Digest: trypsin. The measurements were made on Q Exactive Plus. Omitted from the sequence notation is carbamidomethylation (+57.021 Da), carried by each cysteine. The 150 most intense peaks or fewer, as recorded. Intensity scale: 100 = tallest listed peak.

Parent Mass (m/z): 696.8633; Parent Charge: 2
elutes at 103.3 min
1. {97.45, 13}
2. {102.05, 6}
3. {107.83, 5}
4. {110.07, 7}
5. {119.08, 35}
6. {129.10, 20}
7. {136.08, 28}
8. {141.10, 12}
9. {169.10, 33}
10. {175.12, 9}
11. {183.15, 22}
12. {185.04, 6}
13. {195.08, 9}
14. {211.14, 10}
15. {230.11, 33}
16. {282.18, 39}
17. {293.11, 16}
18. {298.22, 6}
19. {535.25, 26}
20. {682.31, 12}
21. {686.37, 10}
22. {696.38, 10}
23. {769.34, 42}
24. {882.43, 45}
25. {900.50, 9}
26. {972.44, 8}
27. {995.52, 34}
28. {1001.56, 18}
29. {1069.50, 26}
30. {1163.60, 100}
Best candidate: TQPALLSTFSGDR
Confidence: probable, 90%
Elemental formula: C60H97N17O21
Precursor error: +5.4 ppm
Intensity explained: 55%
Ions assigned: 175.12 y1, 682.31 y6, 769.34 y7, 882.43 y8, 995.52 y9, 1163.60 y11, 230.11 b2, 141.10 internal PA-CO, 169.10 internal PA, 282.18 internal PAL